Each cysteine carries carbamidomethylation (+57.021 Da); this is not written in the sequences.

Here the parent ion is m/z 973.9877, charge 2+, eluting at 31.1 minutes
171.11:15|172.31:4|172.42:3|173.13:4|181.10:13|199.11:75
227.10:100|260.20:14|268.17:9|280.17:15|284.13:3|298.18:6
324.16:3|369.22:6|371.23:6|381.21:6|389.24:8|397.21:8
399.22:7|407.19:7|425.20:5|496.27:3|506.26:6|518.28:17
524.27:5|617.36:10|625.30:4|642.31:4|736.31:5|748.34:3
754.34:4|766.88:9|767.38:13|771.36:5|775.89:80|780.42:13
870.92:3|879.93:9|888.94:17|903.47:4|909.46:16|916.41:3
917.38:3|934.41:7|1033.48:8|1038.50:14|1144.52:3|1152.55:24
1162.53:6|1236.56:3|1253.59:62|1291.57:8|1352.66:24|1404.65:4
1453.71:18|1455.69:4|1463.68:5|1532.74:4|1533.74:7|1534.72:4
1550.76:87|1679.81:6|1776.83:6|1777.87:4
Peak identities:
  171.11 b2+
  181.10 int PT-H2O
  199.11 int PT
  227.10 int PE
  260.20 y2+
  268.17 b3+
  280.17 int PTV-H2O
  298.18 int PTV
  324.16 int PEP
  369.22 a4+
  371.23 y3-H2O+
  389.24 y3+
  397.21 b4+
  399.22 int PTVT
  425.20 int PEPT
  518.28 y4+
  524.27 int PEPTV
  617.36 y5+
  642.31 int PTVTNE
  766.88 y13-H2O++
  767.38 y13-H2O++ 13C
  775.89 y13++
  780.42 y6+
  879.93 y15-H2O++
  888.94 y15++
  1152.55 y9+
  1236.56 y10-NH3+
  1253.59 y10+
  1352.66 y11+
  1453.71 y12+
  1532.74 y13-H2O+
  1533.74 y13-NH3+
  1550.76 y13+
  1679.81 y14+
Peptide candidates:
1. GLPEPTVTNEEYVEELK (0.99)
Mods: none
Chemical formula: C86H135N19O32
Calculated mass: 1945.9521 Da
Bonds covered: 12 of 16
Order taken from the database: G1-L2, N9-E11, L16-K17

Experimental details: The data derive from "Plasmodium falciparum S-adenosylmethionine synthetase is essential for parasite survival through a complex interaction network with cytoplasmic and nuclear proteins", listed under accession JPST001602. The sample: organism: Plasmodium falciparum; strain: NF54; extract: streptavidin pull-down of biotinylated proteins; method: nanoLC-MS/MS Orbitrap Exploris 480 DDA positive mode. Digest: trypsin. Tandem mass spectra were obtained by HCD.